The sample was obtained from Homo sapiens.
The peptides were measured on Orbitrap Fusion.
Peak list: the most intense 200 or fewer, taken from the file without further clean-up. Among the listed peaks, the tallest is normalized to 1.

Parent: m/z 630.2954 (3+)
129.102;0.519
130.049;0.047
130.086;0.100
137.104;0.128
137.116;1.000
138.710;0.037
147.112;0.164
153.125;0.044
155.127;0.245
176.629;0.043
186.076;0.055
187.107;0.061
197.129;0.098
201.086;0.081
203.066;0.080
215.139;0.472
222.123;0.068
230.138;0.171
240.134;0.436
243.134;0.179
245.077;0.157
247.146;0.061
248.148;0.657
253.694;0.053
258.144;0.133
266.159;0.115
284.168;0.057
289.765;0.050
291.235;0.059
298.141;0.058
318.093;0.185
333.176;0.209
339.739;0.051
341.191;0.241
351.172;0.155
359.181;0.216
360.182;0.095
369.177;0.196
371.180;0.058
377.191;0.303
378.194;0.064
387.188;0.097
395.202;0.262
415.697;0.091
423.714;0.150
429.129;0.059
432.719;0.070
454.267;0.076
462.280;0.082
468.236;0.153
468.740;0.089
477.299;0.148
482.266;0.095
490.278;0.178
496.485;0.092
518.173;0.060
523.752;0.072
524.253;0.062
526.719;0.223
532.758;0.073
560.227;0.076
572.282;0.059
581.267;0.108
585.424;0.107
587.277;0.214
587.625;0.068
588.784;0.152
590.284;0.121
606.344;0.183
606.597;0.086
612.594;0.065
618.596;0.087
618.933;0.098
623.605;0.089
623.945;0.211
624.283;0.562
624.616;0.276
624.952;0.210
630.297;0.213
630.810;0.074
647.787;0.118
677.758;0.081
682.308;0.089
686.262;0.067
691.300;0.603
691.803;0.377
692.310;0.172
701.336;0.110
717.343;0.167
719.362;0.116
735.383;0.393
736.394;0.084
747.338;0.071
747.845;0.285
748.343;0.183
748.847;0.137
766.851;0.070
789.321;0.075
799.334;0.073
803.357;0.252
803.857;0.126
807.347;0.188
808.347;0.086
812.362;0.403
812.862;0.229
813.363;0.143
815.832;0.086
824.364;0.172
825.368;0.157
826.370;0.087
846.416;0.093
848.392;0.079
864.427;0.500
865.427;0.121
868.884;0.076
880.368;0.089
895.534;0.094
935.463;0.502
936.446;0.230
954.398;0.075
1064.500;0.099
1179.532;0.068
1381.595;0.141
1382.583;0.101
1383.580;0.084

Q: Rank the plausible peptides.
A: EK(+8)EISDDEAEEEK(+8)GEK(+8) (99%)

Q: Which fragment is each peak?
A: 137.12 y1-18, 155.13 y1, 201.09 int(EA), 203.07 int(SD), 215.14 int(EI-28), 243.13 int(EI), 245.08 int(DE), 248.15 b2-18, 266.16 b2, 284.17 y2, 318.09 int(SDD), 341.19 y3, 377.19 b3-18, 378.19 b3-18 13C, 395.20 b3, 423.71 y7-18^2+, 432.72 y7^2+, 468.24 y8^2+, 468.74 y8^2+ 13C, 477.30 y4, 490.28 b4-18, 523.75 y9-18^2+, 524.25 y9-18^2+ 13C, 532.76 y9^2+, 581.27 y10-18^2+, 587.28 y15^3+, 606.34 y5, 624.28 p-18^3+, 624.62 p-18^3+ 13C, 624.95 p-18^3+ 13C2, 630.30 p^3+, 647.79 y11^2+, 691.30 y12^2+, 691.80 y12^2+ 13C, 692.31 y12^2+ 13C2, 735.38 y6, 736.39 y6 13C, 747.85 y13^2+, 748.34 y13^2+ 13C, 748.85 y13^2+ 13C2, 803.36 b14^2+, 803.86 b14^2+ 13C, 812.36 y14^2+, 812.86 y14^2+ 13C, 813.36 y14^2+ 13C2, 846.42 y7-18, 864.43 y7, 865.43 y7 13C, 935.46 y8, 1064.50 y9, 1179.53 y10, 1381.60 y12, 1382.58 y12 13C, 1383.58 y12 13C2